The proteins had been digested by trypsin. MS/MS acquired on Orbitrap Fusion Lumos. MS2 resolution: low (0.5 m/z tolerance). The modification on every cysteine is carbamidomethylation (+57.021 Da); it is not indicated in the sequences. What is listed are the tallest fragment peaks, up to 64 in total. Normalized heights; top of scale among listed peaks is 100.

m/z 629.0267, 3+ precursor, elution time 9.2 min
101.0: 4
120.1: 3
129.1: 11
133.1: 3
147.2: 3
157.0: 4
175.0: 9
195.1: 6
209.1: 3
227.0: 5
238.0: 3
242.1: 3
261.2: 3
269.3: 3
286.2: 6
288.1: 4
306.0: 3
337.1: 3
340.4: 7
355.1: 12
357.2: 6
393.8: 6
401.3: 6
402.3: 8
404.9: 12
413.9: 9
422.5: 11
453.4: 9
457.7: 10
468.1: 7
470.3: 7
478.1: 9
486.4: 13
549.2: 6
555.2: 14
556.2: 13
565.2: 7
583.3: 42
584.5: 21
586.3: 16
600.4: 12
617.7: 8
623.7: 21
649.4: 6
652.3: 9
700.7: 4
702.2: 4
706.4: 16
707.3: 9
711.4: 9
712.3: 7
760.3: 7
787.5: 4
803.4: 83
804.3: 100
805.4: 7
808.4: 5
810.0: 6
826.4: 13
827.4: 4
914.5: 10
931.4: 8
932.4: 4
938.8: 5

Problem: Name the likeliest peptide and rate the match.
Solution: ERALLKDQQPGTFLLR (0.99)

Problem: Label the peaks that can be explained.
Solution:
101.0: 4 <?>
120.1: 3 <imm F>
129.1: 11 <?>
133.1: 3 <?>
147.2: 3 <?>
157.0: 4 <y1-H2O>
175.0: 9 <y1>
195.1: 6 <?>
209.1: 3 <?>
227.0: 5 <?>
238.0: 3 <?>
242.1: 3 <?>
261.2: 3 <?>
269.3: 3 <?>
286.2: 6 <b2>
288.1: 4 <y2>
306.0: 3 <?>
337.1: 3 <?>
340.4: 7 <?>
355.1: 12 <?>
357.2: 6 <b3>
393.8: 6 <?>
401.3: 6 <y3>
402.3: 8 <y7 2+>
404.9: 12 <?>
413.9: 9 <b7 2+>
422.5: 11 <?>
453.4: 9 <?>
457.7: 10 <y8-NH3 2+ or y8-H2O 2+>
468.1: 7 <?>
470.3: 7 <b4>
478.1: 9 <b8 2+>
486.4: 13 <?>
549.2: 6 <?>
555.2: 14 <?>
556.2: 13 <?>
565.2: 7 <?>
583.3: 42 <b5>
584.5: 21 <b5 isotope>
586.3: 16 <y15 3+>
600.4: 12 <?>
617.7: 8 <?>
623.7: 21 <?>
649.4: 6 <y5>
652.3: 9 <y11 2+>
700.7: 4 <?>
702.2: 4 <?>
706.4: 16 <y6>
707.3: 9 <y6 isotope>
711.4: 9 <b6>
712.3: 7 <?>
760.3: 7 <?>
787.5: 4 <?>
803.4: 83 <y7>
804.3: 100 <?>
805.4: 7 <?>
808.4: 5 <b7-H2O>
810.0: 6 <?>
826.4: 13 <b7>
827.4: 4 <b7 isotope>
914.5: 10 <y8-NH3>
931.4: 8 <y8>
932.4: 4 <y8 isotope>
938.8: 5 <?>

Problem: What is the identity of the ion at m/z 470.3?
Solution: m/z: 470.3 | Ion: b4 | Description: the first 4 residues (ERAL), charge 1+